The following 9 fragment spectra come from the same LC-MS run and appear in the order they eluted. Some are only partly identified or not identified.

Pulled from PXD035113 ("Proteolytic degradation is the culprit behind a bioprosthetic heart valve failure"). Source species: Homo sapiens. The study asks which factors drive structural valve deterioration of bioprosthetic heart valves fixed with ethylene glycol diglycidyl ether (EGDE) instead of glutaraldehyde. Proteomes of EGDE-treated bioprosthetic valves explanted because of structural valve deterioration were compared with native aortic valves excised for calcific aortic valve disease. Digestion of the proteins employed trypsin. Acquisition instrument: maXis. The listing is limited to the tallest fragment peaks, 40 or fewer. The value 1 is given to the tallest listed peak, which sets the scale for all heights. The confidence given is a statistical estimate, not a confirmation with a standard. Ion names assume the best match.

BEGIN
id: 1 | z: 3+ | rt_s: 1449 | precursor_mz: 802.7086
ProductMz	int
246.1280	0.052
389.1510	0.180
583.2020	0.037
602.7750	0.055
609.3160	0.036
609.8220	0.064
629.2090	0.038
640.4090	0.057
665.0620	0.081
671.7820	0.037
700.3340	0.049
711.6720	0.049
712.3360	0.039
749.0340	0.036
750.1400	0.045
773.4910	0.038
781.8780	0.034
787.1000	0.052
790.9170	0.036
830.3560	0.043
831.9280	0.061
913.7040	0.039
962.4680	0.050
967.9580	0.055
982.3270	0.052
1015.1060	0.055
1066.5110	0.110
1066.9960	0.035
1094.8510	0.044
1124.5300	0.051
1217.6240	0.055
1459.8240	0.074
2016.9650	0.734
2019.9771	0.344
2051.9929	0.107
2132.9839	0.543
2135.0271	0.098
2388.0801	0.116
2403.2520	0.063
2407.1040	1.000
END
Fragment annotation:
mz,ion
246.1280,a2
389.1510,b3
609.3160,y10²⁺
781.8780,y13²⁺
1066.9960,y18²⁺
1217.6240,y10
2132.9839,y18
ID: C(cam)LDPC(cam)VVSEENMNKN(deam)NIQLK
Confidence: 15%
Close rivals: C(cam)LDPC(cam)VVSEENMNKNN(deam)IQLK (15%); C(cam)LDPC(cam)VVSEEN(deam)MNKNNIQLK (10%); C(cam)LDPC(cam)VVSEENMN(deam)KNNIQLK (10%)
Positional isomers that this scan does not fully resolve.

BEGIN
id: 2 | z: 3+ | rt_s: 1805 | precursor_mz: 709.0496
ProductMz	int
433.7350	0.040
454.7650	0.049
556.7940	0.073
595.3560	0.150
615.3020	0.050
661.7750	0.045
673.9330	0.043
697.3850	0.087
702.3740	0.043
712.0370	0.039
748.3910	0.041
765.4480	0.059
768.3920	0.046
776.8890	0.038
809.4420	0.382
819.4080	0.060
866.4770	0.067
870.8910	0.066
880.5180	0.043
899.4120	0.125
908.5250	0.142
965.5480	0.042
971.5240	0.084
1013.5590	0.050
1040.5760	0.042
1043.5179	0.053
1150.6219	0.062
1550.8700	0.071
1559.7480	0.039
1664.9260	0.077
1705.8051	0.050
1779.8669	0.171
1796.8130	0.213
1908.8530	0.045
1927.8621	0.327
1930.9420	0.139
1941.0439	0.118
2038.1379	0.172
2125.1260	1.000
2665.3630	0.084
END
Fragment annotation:
mz,ion
556.7940,b9²⁺
776.8890,b12²⁺
1013.5590,y8
1150.6219,y9
1664.9260,y13
1941.0439,y15
2038.1379,y16
ID: SPYIDK(cam)ITHYNYLILSK
Confidence: 15%
Close rivals: (cam)-SPYIDKITHYNYLILSK (15%); SPYID(cam)KITHYNYLILSK (5%)
Positional isomers that this scan does not fully resolve.

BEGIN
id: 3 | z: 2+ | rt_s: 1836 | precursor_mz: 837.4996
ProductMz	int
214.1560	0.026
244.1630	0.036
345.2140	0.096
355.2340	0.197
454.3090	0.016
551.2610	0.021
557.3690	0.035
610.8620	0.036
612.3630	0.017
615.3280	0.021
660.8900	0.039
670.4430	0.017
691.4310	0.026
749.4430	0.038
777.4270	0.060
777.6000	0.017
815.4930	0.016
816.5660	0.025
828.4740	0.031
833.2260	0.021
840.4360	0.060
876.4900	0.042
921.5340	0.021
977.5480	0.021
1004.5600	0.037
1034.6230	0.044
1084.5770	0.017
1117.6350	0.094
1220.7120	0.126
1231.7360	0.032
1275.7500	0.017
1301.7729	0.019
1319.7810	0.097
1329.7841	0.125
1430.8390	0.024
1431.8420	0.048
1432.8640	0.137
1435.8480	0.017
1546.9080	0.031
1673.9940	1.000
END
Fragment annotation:
mz,ion
214.1560,a2
244.1630,y2
345.2140,y3
355.2340,b3
454.3090,b4
557.3690,y5
610.8620,y11²⁺
670.4430,y6
777.4270,b7
1004.5600,b9
1034.6230,y9
1117.6350,b10
1220.7120,y11
1301.7729,y12-H2O
1319.7810,y12
1329.7841,b12
1430.8390,b13
1432.8640,y13
1673.9940,prec
ID: (cam)-ALLVGEHLNIIVTPK
Confidence: 70%

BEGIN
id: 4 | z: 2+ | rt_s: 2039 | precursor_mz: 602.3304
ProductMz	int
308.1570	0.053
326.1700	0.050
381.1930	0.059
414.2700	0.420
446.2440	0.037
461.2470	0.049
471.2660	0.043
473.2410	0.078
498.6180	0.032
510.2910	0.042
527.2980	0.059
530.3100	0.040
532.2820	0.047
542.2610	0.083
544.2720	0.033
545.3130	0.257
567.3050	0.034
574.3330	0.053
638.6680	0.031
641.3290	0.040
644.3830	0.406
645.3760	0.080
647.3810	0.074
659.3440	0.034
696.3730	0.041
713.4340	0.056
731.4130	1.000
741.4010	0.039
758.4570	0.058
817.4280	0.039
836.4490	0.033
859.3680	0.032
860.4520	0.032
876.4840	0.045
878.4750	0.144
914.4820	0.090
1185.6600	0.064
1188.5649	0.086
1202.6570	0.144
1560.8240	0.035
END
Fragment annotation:
mz,ion
308.1570,b3-H2O
326.1700,b3
414.2700,y4
473.2410,b4
542.2610,b5-H2O
545.3130,y5
641.3290,b6-H2O
644.3830,y6
659.3440,b6
731.4130,y7
878.4750,y8
ID: ET(-h2o)LFSVMPGLK
Confidence: 60%
Close rivals: E(-h2o)TLFSVMPGLK (30%)
Positional isomers that this scan does not fully resolve.

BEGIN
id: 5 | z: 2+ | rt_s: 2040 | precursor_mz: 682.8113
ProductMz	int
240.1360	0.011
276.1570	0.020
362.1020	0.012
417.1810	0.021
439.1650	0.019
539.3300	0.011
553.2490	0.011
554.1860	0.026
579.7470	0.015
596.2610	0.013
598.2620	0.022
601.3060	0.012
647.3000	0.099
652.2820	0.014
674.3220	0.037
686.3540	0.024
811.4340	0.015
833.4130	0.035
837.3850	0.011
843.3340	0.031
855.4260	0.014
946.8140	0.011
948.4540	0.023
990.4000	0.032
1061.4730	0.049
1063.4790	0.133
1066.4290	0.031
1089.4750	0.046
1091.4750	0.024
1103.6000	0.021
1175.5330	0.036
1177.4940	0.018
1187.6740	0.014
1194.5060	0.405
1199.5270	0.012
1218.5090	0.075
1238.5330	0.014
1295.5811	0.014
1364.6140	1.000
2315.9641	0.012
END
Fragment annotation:
mz,ion
276.1570,y2
417.1810,b4
554.1860,b5
647.3000,y11²⁺
811.4340,y7
843.3340,b8
948.4540,y8
990.4000,b9
1061.4730,a10
1063.4790,y9
1089.4750,b10
1177.4940,y10-NH3
1194.5060,y10
1218.5090,b11
1364.6140,prec
ID: AVMDDFAAFVEK with a sodium ion in place of a proton (+21.982 Da); the site is not settled
Confidence: 90%

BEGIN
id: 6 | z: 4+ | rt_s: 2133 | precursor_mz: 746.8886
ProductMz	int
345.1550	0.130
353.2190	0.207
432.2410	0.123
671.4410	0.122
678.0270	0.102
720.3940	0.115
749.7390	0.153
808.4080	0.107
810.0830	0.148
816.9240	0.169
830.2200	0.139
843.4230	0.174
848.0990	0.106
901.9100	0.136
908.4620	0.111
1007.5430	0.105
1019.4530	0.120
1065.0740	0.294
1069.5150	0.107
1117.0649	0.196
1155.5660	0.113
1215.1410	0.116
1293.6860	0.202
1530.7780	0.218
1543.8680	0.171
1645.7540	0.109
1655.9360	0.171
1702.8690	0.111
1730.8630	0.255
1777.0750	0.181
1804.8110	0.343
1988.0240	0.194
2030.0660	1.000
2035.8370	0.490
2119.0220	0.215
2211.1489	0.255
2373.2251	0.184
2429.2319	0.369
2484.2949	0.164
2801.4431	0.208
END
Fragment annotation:
mz,ion
345.1550,b3
432.2410,y4
810.0830,y21³⁺
843.4230,y7
908.4620,y15²⁺
1293.6860,y11
1702.8690,y14
1988.0240,y17
2119.0220,y18
ID: IAC(cam)VLPVLMDGIQSH(cam)PQKPFYTVGEK
Confidence: 25%
Close rivals: IAC(cam)VLPVLMD(cam)GIQSHPQKPFYTVGEK (5%); IAC(cam)VLPVLM(cam)DGIQSHPQKPFYTVGEK (5%)
Positional isomers that this scan does not fully resolve.

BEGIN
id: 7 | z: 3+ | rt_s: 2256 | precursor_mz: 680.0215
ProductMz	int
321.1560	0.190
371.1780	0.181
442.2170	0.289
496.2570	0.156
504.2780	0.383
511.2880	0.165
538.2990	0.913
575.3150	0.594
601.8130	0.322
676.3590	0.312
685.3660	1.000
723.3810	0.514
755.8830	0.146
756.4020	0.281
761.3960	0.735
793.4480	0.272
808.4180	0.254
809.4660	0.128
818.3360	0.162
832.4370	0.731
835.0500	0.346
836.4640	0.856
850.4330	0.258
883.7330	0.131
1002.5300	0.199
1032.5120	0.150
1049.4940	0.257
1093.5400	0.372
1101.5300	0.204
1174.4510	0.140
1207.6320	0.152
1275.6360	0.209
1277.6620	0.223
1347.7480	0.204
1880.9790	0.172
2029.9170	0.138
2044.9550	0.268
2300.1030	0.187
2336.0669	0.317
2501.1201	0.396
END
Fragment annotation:
mz,ion
371.1780,int(LPC(cam))
504.2780,y5
511.2880,b5-H2O
575.3150,y6
723.3810,b7
761.3960,y7
832.4370,y8
836.4640,b8
1093.5400,b10
1277.6620,b12
ID: (carb)-LAVTTHGLPC(cam)LAWASAQAK
Confidence: 30%

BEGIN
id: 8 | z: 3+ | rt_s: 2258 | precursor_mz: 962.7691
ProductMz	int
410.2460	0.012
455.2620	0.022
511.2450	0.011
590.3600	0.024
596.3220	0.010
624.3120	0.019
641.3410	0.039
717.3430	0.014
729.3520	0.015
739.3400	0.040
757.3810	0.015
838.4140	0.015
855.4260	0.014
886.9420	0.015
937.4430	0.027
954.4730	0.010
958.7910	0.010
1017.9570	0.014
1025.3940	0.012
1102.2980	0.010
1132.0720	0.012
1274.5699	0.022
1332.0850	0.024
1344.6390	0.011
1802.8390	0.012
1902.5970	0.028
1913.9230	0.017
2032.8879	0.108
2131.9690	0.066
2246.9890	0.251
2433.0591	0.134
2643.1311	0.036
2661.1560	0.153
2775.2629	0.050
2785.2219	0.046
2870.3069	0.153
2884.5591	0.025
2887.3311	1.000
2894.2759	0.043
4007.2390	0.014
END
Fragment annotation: no ion series assigned
ID: no confident match

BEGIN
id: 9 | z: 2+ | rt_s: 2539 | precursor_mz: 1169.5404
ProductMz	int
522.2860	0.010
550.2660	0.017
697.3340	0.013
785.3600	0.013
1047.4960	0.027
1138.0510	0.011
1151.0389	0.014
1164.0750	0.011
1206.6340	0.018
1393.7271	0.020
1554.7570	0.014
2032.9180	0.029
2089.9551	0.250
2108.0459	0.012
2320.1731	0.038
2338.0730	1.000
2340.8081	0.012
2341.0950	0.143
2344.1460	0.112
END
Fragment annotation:
mz,ion
550.2660,b5
697.3340,b6
2089.9551,y18
2338.0730,prec
ID: TFPGFFSPM(ox)LGE(cam)FVSETESR
Confidence: 10%
Close rivals: TFPGFFSPM(ox)LGEFVSE(cam)TESR (10%); TFPGFFSPM(ox)LGEFVSETE(cam)SR (10%)
Positional isomers that this scan does not fully resolve.